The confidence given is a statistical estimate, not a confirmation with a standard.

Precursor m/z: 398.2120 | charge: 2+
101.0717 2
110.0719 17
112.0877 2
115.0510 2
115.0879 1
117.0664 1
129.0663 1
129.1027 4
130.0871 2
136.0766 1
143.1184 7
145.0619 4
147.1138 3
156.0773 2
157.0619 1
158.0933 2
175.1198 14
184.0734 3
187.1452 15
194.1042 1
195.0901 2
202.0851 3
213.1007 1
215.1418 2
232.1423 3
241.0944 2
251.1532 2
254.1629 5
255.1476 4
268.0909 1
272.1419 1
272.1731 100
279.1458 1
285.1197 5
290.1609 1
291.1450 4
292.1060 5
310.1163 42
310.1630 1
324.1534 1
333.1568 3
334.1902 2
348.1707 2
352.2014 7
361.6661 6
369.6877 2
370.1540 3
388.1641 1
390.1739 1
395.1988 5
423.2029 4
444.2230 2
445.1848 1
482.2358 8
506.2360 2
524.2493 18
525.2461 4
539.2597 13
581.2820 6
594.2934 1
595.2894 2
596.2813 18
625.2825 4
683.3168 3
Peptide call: TLHGDPR [probable]
Monoisotopic mass: 794.4035 Da
Share of listed intensity explained: 64%
Bonds covered: 4 of 6
From protein: DUF2092 domain-containing protein (C3Y92_16470, A0A4P6I458)
Labelled peaks:
101.0717 2 ?
110.0719 17 imm. H
112.0877 2 imm. R-NH3
115.0510 2 ?
115.0879 1 ?
117.0664 1 ?
129.0663 1 ?
129.1027 4 ?
130.0871 2 ?
136.0766 1 ?
143.1184 7 ?
145.0619 4 ?
147.1138 3 ?
156.0773 2 ?
157.0619 1 ?
158.0933 2 y1-NH3
175.1198 14 y1
184.0734 3 ?
187.1452 15 a2
194.1042 1 ?
195.0901 2 int(HG)
202.0851 3 ?
213.1007 1 ?
215.1418 2 b2
232.1423 3 ?
241.0944 2 ?
251.1532 2 int(LH)
254.1629 5 y2-H2O
255.1476 4 y2-NH3
268.0909 1 ?
272.1419 1 ?
272.1731 100 y2
279.1458 1 ?
285.1197 5 ?
290.1609 1 ?
291.1450 4 y5++
292.1060 5 ?
310.1163 42 int(HGD)
310.1630 1 ?
324.1534 1 ?
333.1568 3 ?
334.1902 2 b3-H2O
348.1707 2 ?
352.2014 7 b3
361.6661 6 ?
369.6877 2 ?
370.1540 3 ?
388.1641 1 ?
390.1739 1 ?
395.1988 5 ?
423.2029 4 int(LHGD)
444.2230 2 y4
445.1848 1 ?
482.2358 8 ?
506.2360 2 b5-H2O
524.2493 18 b5
525.2461 4 ?
539.2597 13 ?
581.2820 6 y5
594.2934 1 ?
595.2894 2 ?
596.2813 18 ?
625.2825 4 ?
683.3168 3 ?
Probably co-isolated: GGSGGSYGR/2 at m/z 399.18, with b2 115.0510, b3 202.0851, y2 232.1423, y4 482.2358, y5 539.2597, y6 596.2813, y7 683.3168

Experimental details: Recorded for this sample: material: cells; genotype: wild type; treatment: electron donor: methanol; dose: 20 mM; medium: sulfate basal medium with cobalt and vitamin B12; time: mid-exponential phase. Proteins were cut into peptides with trypsin. Measured on Orbitrap Exploris 480 (HCD).